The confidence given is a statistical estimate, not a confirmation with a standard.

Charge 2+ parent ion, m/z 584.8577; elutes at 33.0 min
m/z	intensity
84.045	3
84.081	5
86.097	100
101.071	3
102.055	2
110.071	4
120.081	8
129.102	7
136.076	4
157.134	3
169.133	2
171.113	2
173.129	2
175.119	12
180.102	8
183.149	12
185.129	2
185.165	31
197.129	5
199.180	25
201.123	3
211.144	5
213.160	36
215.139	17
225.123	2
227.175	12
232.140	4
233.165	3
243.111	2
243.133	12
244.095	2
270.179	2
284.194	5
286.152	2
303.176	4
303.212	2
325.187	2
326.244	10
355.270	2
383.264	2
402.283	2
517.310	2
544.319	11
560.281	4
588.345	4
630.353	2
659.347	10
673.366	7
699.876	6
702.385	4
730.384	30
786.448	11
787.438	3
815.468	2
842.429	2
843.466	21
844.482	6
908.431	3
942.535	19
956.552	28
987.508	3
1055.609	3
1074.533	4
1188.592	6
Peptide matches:
* LIGVLIQEQR (secure, 99%)
Chemical formula: C52H93N15O15 | Monoisotopic mass: 1167.6976 Da | Error: +2.8 ppm | Share of listed intensity explained: 41% | Observed mass: 1167.701 Da | Residues the ladder does not order: Q7-E8
Identified fragments:
imm. L/I	86.097
a2	199.180
y8	942.535
y1	175.119
b2	227.175
y6	786.448
internal-VLI	326.244
y5	673.366
b3	284.194
y2	303.176
y4	560.281
y9	1055.609
imm. E-H2O	84.045
imm. Q	101.071
internal-IGV	270.179
b4	383.264
imm. E	102.055
y2-NH3	286.152
a4	355.270

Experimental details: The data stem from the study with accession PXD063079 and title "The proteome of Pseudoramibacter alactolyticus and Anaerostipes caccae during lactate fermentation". Species listed for the study: Anaerostipes caccae and Pseudoramibacter alactolyticus. Conditions of this sample: material: cells; time: mid-exponential phase. The digesting enzyme was trypsin. MS instrument: Q Exactive | fragmentation: HCD.